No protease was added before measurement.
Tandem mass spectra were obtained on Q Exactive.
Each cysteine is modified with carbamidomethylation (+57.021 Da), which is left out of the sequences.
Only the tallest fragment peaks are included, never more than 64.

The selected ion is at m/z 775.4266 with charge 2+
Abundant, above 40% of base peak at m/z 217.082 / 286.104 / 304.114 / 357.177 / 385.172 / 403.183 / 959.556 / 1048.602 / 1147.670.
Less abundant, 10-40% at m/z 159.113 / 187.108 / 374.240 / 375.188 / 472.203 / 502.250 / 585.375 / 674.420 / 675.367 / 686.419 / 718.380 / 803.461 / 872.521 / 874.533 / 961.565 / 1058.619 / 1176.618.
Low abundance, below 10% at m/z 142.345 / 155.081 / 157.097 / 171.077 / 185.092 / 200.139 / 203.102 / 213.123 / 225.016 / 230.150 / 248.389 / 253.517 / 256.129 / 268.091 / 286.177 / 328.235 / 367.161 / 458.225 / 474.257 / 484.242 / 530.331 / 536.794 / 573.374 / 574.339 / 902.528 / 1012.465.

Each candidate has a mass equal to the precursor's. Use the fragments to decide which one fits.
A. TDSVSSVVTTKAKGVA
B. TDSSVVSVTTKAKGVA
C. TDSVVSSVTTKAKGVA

TDSVVSSVTTKAKGVA, labeled C. Count of matched b and y ions: 10 for A, 8 for B and 13 for C.

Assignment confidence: 99%
Fragment ions:
374.240  y4
573.374  y6
674.420  y7
874.533  y9
961.565  y10
1048.602  y11
1147.670  y12
574.339  y12^2
217.082  b2
304.114  b3
403.183  b4
502.250  b5
1176.618  b12
286.104  b3-H2O
385.172  b4-H2O
484.242  b5-H2O
375.188  a4
474.257  a5
157.097  int(GV)
159.113  int(SV-CO)
185.092  int(TT-H2O)
187.108  int(SV)
200.139  int(KA)
203.102  int(TT)
230.150  int(TK)
286.177  int(SVV)
328.235  int(KAK)